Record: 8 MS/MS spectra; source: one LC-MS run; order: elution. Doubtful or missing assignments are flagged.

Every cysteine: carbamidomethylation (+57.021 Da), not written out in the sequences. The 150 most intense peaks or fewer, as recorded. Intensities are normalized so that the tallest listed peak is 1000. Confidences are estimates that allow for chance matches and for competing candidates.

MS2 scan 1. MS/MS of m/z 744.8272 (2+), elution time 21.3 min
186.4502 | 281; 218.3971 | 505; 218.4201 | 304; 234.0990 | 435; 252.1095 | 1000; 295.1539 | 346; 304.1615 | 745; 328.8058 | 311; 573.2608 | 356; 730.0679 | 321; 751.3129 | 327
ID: GGHASSGSFQPGDER
How sure: tentative, 60%
Could also be: other [tentative, 40%]
Ions assigned:
b3: 252.1095
y2: 304.1615
b3-H2O: 234.0990
y5: 573.2608

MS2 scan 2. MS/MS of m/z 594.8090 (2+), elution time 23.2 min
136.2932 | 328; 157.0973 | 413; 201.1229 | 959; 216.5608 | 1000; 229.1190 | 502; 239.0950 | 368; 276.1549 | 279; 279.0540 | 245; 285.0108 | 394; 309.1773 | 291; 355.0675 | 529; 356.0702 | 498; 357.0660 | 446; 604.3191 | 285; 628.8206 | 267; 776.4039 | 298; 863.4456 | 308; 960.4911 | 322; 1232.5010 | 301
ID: VEPSTAGATVEK
How sure: fairly confident, 90%
Ions assigned:
a2: 201.1229
b2: 229.1190
y10: 960.4911
y9: 863.4456
y8: 776.4039
y6: 604.3191
y2: 276.1549

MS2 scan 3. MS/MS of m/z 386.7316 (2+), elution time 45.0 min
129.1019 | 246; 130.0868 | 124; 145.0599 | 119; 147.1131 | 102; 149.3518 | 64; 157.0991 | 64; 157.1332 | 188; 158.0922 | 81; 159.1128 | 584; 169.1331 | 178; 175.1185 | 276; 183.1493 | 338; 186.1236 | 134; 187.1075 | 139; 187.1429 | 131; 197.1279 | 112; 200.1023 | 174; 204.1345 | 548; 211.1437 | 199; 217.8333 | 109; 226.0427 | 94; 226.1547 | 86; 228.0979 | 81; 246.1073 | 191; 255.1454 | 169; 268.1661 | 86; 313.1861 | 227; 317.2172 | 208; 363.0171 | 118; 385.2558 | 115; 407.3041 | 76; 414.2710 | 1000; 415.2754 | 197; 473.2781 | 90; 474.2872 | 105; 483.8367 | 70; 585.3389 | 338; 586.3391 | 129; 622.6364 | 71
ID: SGTIPLGK
How sure: confident, 99%
Ions assigned:
y4: 414.2710
y2: 204.1345
y1-H2O: 129.1019
y3: 317.2172
y4 13C: 415.2754
b3: 246.1073
y2-NH3: 187.1075
y2-H2O: 186.1236
y1-NH3: 130.0868
b2: 145.0599
y1: 147.1131
PLG internal: 268.1661
b3-H2O: 228.0979

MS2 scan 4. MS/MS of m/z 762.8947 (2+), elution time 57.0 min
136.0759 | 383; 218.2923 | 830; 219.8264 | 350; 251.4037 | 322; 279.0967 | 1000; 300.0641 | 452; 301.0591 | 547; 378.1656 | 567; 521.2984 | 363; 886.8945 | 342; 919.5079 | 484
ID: YDVVEPTSLSSLSK
How sure: fairly confident, 90%
Ions assigned:
b2: 279.0967
b3: 378.1656
y9: 919.5079
imm(Y): 136.0759
y5: 521.2984

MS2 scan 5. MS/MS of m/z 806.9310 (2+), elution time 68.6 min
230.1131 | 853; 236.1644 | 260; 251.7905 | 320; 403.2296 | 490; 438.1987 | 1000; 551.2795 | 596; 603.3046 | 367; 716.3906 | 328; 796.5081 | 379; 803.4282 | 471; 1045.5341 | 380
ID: QPTQLELSIAEAQGK
How sure: fairly confident, 90%
Ions assigned:
b4-NH3: 438.1987
TQ internal: 230.1131
b5-NH3: 551.2795
y4: 403.2296
y8: 803.4282
y10: 1045.5341
y6: 603.3046
y7: 716.3906

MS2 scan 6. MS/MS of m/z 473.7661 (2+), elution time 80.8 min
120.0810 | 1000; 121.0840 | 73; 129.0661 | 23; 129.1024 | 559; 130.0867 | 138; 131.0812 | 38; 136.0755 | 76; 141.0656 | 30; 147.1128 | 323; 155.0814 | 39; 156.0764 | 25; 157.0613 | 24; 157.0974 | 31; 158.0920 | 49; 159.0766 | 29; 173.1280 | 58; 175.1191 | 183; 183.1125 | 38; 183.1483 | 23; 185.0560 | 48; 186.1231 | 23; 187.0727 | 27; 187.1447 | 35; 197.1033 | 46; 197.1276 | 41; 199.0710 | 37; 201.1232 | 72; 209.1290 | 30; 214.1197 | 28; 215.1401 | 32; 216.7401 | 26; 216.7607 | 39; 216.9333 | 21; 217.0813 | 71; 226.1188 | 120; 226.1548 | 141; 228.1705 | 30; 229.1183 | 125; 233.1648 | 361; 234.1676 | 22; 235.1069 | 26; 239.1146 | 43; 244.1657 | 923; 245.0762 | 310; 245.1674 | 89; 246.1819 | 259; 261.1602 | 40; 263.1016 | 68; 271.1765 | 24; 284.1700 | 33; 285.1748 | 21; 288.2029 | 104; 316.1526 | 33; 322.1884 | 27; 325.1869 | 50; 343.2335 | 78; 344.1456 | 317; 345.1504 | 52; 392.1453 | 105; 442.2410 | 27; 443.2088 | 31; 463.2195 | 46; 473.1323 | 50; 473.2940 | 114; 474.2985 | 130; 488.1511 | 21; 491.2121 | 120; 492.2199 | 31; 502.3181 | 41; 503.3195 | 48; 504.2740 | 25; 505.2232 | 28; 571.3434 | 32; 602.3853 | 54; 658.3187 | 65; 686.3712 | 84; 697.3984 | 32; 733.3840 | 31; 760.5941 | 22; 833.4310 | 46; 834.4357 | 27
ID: LFDEVVPK
How sure: confident, 99%
Ions assigned:
imm(F): 120.0810
y2: 244.1657
y1-H2O: 129.1024
a2: 233.1648
y1: 147.1128
DEV internal: 344.1456
DE internal: 245.0762
y2-H2O: 226.1548
y1-NH3: 130.0867
EV internal: 229.1183
FDEV internal: 491.2121
FDE internal: 392.1453
y2 13C: 245.1674
y6: 686.3712
y3: 343.2335
imm(F) 13C: 121.0840
EV-CO internal: 201.1232
DE-CO internal: 217.0813
FD internal: 263.1016
DEV internal 13C: 345.1504
y7: 833.4310
VP internal: 197.1276
b2: 261.1602
y5: 571.3434
FDEV internal 13C: 492.2199
b4: 505.2232
y7 13C: 834.4357
FD-CO internal: 235.1069
a2 13C: 234.1676

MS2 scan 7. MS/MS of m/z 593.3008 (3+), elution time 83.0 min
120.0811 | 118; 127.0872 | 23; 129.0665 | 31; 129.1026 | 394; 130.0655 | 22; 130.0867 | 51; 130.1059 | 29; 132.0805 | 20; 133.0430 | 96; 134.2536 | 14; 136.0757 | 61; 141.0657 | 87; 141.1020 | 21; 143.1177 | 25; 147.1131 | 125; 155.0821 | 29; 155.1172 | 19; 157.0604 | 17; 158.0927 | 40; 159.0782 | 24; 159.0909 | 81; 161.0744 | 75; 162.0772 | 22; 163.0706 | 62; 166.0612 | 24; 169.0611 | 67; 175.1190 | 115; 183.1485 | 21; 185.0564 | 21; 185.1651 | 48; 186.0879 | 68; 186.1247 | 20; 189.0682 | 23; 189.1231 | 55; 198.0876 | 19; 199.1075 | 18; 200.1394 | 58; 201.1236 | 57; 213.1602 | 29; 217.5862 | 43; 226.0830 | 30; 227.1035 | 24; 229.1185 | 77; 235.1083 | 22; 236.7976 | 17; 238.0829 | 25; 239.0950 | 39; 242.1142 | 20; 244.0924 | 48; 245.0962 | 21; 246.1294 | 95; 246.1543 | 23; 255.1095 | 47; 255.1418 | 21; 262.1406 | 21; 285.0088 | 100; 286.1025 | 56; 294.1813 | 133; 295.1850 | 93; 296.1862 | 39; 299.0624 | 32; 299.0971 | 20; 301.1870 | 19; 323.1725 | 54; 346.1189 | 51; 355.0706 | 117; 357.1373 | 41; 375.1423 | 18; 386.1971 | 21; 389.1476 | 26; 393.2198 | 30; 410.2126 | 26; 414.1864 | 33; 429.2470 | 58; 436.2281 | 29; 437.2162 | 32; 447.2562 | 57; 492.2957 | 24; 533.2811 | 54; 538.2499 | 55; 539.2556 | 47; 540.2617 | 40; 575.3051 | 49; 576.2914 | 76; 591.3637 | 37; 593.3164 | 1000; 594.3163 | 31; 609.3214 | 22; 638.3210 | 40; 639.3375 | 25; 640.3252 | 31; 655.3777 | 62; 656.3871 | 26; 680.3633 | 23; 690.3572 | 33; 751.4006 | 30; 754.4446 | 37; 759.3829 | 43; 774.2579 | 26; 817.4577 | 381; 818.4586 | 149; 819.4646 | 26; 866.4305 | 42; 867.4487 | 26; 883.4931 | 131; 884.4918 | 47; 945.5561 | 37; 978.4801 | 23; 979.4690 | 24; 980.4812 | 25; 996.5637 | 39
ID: ANCIDSTAKPEVVFAR
How sure: confident, 99%
Ions assigned:
y7: 817.4577
y7 13C: 818.4586
imm(F): 120.0811
y1: 175.1190
imm(C(cam)): 133.0430
b2: 186.0879
b2-NH3: 169.0611
b3: 346.1189
a2: 158.0927
y8: 945.5561
y5: 591.3637
y3: 393.2198
y7 13C2: 819.4646
y4: 492.2957
y2: 246.1543

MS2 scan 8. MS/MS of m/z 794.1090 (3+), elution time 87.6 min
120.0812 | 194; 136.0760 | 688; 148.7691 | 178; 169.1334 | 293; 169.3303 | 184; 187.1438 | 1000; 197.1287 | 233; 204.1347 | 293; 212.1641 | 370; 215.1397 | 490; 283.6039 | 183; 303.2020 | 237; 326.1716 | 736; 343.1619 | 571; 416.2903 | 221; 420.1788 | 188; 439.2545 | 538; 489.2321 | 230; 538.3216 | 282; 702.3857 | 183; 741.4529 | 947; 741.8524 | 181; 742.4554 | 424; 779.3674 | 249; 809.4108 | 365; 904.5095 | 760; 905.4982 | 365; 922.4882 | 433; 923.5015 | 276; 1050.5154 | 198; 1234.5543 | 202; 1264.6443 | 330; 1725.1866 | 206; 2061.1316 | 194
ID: TLTAVHDAILNDLVYPVEIVGK
How sure: fairly confident, 90%
Ions assigned:
a2: 187.1438
y7: 741.4529
y8: 904.5095
PVE internal: 326.1716
imm(Y): 136.0760
LND internal: 343.1619
PVEI internal: 439.2545
b2: 215.1397
b9: 922.4882
y7 13C: 742.4554
b8: 809.4108
b12: 1264.6443
y2: 204.1347
PVEIV internal: 538.3216
y3: 303.2020
b2-H2O: 197.1287
YPVE internal: 489.2321
y4: 416.2903

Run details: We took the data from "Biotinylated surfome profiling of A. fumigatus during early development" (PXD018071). Taxon: Aspergillus fumigatus CEA10. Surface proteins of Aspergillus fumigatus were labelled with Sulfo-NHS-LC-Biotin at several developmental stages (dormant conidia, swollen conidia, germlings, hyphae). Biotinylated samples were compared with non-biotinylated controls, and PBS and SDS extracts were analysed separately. Experimental condition: strain: CEA10; extract: SDS buffer extract. The protein sample was treated with trypsin for digestion. Tandem mass spectra were obtained on Q Exactive HF.